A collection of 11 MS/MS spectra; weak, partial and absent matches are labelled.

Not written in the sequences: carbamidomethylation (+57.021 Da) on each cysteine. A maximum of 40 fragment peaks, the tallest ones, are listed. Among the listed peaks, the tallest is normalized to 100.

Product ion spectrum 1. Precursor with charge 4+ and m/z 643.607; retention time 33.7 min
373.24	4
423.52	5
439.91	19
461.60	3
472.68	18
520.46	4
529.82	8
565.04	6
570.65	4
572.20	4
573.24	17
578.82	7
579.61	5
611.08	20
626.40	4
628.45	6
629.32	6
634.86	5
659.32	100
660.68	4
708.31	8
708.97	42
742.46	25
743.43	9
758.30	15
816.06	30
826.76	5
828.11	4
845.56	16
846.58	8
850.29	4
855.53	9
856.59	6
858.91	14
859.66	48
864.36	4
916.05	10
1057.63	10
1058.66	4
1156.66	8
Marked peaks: y11+ 1156.66, y11++ 578.82, b10++ 573.24, b13++ 708.31
Top candidate: YITILKEGEPIGTNVISIEAASPR (50%)

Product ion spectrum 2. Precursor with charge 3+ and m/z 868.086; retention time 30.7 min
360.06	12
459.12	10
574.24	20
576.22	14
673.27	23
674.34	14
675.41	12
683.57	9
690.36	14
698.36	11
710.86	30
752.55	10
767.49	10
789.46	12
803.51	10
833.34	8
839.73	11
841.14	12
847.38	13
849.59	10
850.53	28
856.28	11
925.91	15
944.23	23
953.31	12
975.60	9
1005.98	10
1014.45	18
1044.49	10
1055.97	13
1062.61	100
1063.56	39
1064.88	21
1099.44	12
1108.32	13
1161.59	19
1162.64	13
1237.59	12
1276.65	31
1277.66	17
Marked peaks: y6+ 576.22, y8+ 803.51, y10+ 975.60, y16++ 839.73, y18++ 953.31, b6+ 698.36, b18++ 1014.45, b19++ 1064.88, b20++ 1108.32, b12++ or y13++ 683.57, y12+ or b11+ 1237.59
Top candidate: FADQHVPEISIQDM[+15.9949]TAQVTSPSGK (90%)

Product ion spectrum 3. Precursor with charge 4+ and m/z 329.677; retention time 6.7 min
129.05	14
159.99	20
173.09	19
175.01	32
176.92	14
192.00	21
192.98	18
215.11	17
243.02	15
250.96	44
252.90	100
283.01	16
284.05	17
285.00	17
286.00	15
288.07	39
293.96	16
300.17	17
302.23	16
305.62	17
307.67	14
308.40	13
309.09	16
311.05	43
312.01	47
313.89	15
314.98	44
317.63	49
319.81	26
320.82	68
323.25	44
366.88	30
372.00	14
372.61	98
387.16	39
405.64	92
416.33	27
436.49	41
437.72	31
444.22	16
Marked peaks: y1+ 175.01, y7++ 387.16, a3+ 288.07, a2+ or y3++ 173.09
Top candidate: LSDNIGELEAVR (90%)

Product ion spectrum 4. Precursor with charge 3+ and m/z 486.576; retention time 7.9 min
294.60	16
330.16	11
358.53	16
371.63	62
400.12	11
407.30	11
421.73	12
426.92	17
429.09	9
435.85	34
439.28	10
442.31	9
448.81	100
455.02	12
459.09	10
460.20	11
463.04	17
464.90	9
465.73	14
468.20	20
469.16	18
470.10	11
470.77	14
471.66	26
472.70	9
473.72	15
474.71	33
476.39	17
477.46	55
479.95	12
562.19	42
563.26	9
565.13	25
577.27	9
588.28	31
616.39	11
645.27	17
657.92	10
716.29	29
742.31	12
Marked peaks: y5+ 588.28, y7+ 742.31, y7++ 371.63, y9++ 471.66, b4+ 429.09, b7+ 716.29, b7++ 358.53, b9++ 435.85
Top candidate: AWNGSAEGPGKVER (90%)

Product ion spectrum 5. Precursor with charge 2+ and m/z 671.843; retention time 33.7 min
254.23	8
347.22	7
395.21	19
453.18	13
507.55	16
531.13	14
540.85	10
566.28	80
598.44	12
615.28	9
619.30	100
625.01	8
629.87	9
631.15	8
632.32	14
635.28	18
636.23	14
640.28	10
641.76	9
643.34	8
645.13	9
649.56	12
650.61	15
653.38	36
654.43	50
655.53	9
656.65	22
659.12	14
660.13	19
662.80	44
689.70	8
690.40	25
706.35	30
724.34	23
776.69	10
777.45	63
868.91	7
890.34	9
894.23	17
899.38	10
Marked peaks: y5+ 619.30, y6+ 690.40, y7+ 777.45, y8+ 890.34, b4+ 453.18, b5+ 566.28, b6+ 653.38, b7+ 724.34, b6-H2O+ 635.28, b7-H2O+ 706.35, precursor-H2O++ 662.80
Top candidate: [-17.0265]-QNINLSAPIM[+15.9949]SR (90%)

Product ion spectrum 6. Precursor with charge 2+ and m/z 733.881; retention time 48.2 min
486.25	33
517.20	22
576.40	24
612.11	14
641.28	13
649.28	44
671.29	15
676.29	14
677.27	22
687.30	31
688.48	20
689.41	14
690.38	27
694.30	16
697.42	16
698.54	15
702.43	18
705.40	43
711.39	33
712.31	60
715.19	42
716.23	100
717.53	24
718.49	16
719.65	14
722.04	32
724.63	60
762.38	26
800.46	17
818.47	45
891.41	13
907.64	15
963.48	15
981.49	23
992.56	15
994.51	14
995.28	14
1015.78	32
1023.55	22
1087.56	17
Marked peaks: y5+ 576.40, y6+ 705.40, y7+ 818.47, y8+ 981.49, b4+ 486.25, b5+ 649.28, b6+ 762.38, b7+ 891.41, b8+ 992.56, y7-H2O+ 800.46, y8-H2O+ 963.48, b9-H2O+ 1087.56, precursor-H2O++ 724.63
Top candidate: [-17.0265]-QNLFYLETLNTK (90%)

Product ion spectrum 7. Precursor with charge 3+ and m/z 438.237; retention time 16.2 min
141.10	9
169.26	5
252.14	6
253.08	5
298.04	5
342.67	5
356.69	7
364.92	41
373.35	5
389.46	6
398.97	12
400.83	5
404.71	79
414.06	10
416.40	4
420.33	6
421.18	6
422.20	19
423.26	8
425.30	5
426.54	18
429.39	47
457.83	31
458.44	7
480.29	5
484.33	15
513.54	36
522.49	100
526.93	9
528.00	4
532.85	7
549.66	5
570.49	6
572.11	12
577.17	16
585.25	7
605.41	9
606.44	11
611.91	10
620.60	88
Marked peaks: y9++ 458.44, y10++ 522.49, b8++ 404.71, b3-H2O+ 252.14
Top candidate: VIGQGQQPSTAAR (50%); else NHKSKLESQNK (10%)

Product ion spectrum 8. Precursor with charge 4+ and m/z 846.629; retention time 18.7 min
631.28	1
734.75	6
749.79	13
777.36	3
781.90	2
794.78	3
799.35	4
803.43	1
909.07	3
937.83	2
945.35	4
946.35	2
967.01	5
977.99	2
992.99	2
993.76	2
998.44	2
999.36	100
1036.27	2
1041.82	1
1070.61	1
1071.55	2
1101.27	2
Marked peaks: y18++ 945.35, y21++ 1101.27
Top candidate: SSSQPSSCCSDPSKPGGNVEGATQSLAEQM[+15.9949]RK (60%)

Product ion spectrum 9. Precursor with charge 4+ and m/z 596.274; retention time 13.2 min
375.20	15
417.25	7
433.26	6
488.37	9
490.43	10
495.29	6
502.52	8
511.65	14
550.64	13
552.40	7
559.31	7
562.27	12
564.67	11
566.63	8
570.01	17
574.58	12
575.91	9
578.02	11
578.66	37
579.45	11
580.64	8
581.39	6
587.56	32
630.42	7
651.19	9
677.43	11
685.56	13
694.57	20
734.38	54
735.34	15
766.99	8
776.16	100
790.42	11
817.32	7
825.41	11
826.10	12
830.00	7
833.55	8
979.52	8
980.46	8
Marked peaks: y6+ 578.02, y9++ 433.26, y11+ 979.52, y11++ 490.43, y13++ 562.27, y21++ 833.55, b12++ 488.37, b14++ 552.40, b16++ 630.42
Top candidate: EPGGYAAAGSGGAGGVSGGGSSLAAM[+15.9949]GGR (60%)

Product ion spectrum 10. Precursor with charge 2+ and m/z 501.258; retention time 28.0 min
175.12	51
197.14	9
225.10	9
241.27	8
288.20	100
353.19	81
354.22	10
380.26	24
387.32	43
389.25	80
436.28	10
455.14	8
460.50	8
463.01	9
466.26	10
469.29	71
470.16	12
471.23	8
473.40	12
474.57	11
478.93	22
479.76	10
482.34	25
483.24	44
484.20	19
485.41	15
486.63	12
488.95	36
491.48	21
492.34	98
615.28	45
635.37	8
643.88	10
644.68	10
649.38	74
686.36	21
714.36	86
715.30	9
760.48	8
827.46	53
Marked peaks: y1+ 175.12, y2+ 288.20, y3+ 387.32, y5+ 649.38, y6++ 389.25, b2+ 225.10, b3+ 353.19, b5+ 615.28, b6+ 714.36, b7+ 827.46, b4-NH3+ 483.24, a2+ 197.14, a6+ 686.36, precursor-H2O++ 492.34, b3+ 13C 354.22, b4-NH3+ 13C 484.20, b6+ 13C 715.30
Top candidate: [-17.0265]-QLQM[+15.9949]DVIR (99%)

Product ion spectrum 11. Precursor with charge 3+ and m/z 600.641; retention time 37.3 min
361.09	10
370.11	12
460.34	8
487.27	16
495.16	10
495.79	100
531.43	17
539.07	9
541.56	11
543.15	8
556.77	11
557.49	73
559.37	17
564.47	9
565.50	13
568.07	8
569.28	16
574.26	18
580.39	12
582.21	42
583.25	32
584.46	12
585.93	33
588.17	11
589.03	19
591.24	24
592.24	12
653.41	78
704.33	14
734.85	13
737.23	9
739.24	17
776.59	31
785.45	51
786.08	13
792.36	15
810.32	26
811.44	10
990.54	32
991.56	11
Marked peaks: y5+ 559.37, y9+ 990.54, y9++ 495.79, y10++ 531.43, y12++ 653.41, y14++ 785.45, b4+ 495.16, b6+ 739.24, b7+ 810.32, b13++ 734.85, b5-H2O+ 574.26, b7-H2O+ 792.36, y13++ or y6-H2O+ 704.33, b7+ 13C 811.44, y9+ 13C 991.56
Top candidate: VMYTPM[+15.9949]APGNYLISVK (90%)

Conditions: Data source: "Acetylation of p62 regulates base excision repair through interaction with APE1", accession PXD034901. The sample under study is from Homo sapiens. Recorded for this sample: material: cells; genotype: Flag-p62 K264Q (acetylation-mimic) expression; treatment: pull-down bait Flag-p62-K264Q; extract: Flag-M2 affinity purification. Digestion was done with trypsin. Instrument used: LTQ Orbitrap Elite. Fragmentation used: CID. Fragments were measured at unit resolution, so match them within 0.5 m/z.